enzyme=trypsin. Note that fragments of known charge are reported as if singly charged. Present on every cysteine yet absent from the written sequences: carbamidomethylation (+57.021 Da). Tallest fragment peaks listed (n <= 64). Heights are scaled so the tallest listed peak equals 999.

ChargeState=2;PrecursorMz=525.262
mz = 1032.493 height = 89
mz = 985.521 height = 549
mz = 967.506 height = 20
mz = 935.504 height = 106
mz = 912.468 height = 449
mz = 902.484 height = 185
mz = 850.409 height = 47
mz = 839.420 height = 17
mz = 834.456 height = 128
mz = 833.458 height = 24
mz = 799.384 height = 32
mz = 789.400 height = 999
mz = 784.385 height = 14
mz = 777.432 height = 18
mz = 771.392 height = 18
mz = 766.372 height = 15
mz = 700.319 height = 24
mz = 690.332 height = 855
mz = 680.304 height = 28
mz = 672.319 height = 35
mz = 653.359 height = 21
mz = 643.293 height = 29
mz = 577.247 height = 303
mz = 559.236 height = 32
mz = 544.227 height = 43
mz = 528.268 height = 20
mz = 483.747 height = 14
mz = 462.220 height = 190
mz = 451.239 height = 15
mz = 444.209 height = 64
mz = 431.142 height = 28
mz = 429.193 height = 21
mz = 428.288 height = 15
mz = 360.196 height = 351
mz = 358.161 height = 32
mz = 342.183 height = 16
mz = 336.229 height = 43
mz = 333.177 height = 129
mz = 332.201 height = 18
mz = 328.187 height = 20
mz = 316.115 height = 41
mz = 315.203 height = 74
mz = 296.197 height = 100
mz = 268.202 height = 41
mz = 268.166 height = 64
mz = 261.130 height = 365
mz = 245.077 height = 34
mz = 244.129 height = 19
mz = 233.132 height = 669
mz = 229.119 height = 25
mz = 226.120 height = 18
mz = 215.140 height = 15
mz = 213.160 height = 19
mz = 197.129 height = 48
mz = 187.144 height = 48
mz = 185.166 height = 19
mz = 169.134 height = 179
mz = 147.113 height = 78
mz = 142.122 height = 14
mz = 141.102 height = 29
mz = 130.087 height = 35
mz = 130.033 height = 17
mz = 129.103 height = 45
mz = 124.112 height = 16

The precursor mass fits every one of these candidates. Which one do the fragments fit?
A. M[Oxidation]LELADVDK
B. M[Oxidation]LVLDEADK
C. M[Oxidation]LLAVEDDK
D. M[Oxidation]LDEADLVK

B. Counting the matched b and y ions gives 4 for A, 9 for B, 4 for C and 4 for D.

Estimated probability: 99%
Annotated peaks:
- 129.10: y1-H2O
- 130.09: y1-NH3
- 147.11: y1
- 185.17: internal LV-CO
- 197.13: b2-CH4SO
- 213.16: internal LV
- 229.12: internal LD
- 233.13: a2
- 244.13: y2-H2O
- 245.08: internal DE
- 261.13: b2
- 296.20: b3-CH4SO
- 316.12: internal DEA
- 328.19: internal VLD
- 332.20: a3
- 333.18: y3
- 342.18: b3-H2O
- 358.16: internal LDE
- 360.20: b3
- 431.14: internal DEAD
- 444.21: y4-H2O
- 462.22: y4
- 559.24: y5-H2O
- 577.25: y5
- 672.32: y6-H2O
- 690.33: y6
- 771.39: y7-H2O
- 789.40: y7
- 839.42: b8-CH4SO
- 902.48: y8